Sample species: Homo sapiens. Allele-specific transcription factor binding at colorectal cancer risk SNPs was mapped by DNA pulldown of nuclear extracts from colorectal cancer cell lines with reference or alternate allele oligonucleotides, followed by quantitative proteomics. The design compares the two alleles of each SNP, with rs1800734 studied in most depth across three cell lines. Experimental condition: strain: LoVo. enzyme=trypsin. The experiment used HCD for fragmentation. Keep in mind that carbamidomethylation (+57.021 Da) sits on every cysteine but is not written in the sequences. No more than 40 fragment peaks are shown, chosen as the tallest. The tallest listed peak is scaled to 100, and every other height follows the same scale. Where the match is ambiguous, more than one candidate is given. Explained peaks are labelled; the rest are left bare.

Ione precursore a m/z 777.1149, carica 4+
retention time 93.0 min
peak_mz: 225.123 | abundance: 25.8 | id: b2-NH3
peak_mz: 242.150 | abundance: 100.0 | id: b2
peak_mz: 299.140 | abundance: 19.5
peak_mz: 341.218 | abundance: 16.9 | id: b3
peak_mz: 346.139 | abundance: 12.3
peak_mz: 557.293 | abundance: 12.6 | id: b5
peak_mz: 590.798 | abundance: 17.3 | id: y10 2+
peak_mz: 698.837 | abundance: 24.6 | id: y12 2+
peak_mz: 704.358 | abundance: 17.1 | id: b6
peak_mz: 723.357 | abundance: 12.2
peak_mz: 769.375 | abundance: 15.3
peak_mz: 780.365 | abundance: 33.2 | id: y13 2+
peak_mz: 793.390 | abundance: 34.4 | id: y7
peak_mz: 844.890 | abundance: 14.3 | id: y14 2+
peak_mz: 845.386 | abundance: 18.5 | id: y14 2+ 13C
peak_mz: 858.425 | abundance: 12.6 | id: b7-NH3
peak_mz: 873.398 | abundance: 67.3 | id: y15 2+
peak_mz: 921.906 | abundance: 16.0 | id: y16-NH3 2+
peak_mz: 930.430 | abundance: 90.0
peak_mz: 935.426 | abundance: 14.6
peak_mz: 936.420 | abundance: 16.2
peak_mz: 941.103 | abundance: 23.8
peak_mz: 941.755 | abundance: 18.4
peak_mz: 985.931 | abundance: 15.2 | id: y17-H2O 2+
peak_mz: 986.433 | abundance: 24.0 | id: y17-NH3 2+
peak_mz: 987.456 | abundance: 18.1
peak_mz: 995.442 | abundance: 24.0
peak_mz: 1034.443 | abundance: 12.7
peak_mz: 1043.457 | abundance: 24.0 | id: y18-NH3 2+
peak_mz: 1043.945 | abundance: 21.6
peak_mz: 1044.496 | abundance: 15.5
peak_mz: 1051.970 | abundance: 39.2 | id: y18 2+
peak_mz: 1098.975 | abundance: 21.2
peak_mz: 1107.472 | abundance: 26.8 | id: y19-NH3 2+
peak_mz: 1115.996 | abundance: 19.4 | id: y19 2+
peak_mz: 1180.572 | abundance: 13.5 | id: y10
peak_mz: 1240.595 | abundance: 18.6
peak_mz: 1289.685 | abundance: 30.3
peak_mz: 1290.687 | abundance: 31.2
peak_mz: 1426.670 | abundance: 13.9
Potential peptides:
#1 IQVDTFK(carb)QNENGEYTDHLHSASCQIK [95%]
Calculated mass: 3104.4258 Da
Matched intensity: 57%
Organism: Homo sapiens
Stretches of unproven order: I1-Q2, D4-T5, N9-N11, T15-D16, H17-H19, S20-K26